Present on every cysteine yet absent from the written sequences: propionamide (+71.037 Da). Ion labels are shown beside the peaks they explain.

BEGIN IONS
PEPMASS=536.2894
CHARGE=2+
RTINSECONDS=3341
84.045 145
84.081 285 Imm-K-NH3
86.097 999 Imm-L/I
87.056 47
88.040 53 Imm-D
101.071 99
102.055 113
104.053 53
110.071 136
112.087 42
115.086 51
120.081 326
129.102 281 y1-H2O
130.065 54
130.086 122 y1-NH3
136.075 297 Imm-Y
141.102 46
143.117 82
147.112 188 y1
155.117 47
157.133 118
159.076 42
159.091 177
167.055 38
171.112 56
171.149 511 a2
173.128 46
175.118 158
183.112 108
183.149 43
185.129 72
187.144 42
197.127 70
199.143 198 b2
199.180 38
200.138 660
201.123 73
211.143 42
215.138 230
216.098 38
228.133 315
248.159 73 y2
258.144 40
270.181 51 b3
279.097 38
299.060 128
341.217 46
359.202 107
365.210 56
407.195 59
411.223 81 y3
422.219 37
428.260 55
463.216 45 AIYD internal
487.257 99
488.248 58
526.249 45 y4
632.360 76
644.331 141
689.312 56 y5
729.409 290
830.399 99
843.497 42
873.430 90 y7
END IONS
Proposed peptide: VVAIYDYTK
Est. probability: 99%
Modified residues: none
Elemental formula: C51H78N10O15
Calculated monoisotopic mass: 1070.5648 Da
Precursor error: -0.5 ppm
Order not shown by the fragments: none

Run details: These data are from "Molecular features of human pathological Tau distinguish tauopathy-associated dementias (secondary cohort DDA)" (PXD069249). The sample derives from Homo sapiens. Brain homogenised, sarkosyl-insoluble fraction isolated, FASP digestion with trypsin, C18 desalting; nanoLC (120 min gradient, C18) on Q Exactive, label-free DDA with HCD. Proteins were proteolysed with trypsin. Acquired on Q Exactive HF with HCD.